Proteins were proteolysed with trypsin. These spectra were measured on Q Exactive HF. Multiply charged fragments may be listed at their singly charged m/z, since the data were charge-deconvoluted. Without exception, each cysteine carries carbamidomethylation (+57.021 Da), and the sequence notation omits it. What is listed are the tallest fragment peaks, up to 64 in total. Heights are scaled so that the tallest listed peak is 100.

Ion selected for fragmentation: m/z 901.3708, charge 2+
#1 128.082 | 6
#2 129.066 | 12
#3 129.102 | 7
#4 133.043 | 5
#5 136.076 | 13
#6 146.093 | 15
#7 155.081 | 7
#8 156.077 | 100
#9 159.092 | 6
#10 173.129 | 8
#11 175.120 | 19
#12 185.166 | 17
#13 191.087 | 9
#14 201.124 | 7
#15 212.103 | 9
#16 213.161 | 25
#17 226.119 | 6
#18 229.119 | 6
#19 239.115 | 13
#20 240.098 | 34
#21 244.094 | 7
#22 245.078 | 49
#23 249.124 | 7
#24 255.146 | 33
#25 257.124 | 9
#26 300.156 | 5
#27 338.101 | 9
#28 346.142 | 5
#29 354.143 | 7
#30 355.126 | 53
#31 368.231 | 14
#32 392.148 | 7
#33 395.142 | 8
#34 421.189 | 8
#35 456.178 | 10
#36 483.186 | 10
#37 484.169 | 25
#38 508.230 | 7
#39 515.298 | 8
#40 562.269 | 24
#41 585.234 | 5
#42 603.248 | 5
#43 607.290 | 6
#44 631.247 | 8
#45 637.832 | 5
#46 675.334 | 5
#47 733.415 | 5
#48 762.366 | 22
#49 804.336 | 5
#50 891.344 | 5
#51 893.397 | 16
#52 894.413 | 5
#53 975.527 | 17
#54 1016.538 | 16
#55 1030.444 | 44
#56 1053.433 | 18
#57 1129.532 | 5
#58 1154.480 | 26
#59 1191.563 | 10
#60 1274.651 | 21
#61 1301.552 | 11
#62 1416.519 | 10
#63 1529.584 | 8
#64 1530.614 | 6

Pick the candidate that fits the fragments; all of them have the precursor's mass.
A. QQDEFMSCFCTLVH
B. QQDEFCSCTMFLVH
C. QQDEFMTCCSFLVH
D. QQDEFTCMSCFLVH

Chosen: D (QQDEFTCMSCFLVH). Count of matched b and y ions: 6 for A, 7 for B, 8 for C and 11 for D.

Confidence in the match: 99%
What each peak is:
  156.077 y1
  355.126 b3-NH3
  245.078 internal-DE
  240.098 b2-NH3
  255.146 y2
  1154.480 y9
  213.161 internal-LV
  484.169 b4-NH3
  762.366 y6
  1053.433 y8
  185.166 internal-LV-CO
  893.397 y7
  368.231 y3
  239.115 b2-H2O
  1301.552 y10
  1416.519 b11-H2O
  483.186 b4-H2O
  257.124 b2
  395.142 internal-SCF
  421.189 internal-CFL
  631.247 b5-NH3
  515.298 y4
  1529.584 b12-H2O
  249.124 internal-FT
  392.148 internal-DEF
  244.094 internal-QD
  354.143 b3-H2O
  891.344 b7-H2O
  675.334 y5
  133.043 immonium C(cam)